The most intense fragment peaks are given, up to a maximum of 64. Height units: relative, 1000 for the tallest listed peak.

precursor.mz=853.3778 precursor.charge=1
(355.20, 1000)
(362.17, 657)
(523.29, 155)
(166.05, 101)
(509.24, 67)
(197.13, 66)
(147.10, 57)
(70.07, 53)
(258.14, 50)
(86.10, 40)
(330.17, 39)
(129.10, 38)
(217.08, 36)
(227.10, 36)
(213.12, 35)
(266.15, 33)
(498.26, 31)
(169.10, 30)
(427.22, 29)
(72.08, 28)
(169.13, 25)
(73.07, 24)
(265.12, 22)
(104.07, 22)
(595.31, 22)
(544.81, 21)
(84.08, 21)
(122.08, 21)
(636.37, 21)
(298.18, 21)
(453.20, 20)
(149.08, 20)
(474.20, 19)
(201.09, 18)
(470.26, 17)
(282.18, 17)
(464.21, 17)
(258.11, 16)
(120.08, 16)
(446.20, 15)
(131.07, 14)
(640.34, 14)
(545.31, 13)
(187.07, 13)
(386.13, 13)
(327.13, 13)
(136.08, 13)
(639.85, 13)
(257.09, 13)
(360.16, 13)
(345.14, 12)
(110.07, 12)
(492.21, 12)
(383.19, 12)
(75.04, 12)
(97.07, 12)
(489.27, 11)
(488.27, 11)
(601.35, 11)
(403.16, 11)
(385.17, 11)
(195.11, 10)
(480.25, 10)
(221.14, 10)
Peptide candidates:
  GEASFPVM[+15.9949] [99%]
Error: +2.1 ppm | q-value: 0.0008 | Species: Homo sapiens | Measured neutral mass: 852.371 Da | Residues whose order the peaks leave open: G1-E2
Peak identities: Imm-P at 70.07, Imm-V at 72.08, Imm-F at 120.08, y1 at 166.05, b2 at 187.07, b3 at 258.11, y2 at 265.12, y3-CH4SO at 298.18, b4-H2O at 327.13, b4 at 345.14, y3 at 362.17, a5 at 464.21, b5-H2O at 474.20, b5 at 492.21, y4 at 509.24

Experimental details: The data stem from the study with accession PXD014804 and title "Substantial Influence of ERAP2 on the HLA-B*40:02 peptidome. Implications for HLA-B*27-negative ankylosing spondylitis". Sampled organism(s): Homo sapiens. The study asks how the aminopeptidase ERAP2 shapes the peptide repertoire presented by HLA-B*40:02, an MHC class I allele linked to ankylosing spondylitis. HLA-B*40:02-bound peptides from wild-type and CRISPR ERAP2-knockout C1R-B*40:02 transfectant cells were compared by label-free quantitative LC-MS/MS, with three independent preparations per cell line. Conditions of this sample: strain: HMy2.C1R transfected with HLA-B*40:02; material: B lymphoblastoid cells; extract: HLA class I-bound peptides (W6/32 immunoaffinity, acid elution). Undigested sample; no protease applied. Run on Q Exactive, fragmented with HCD.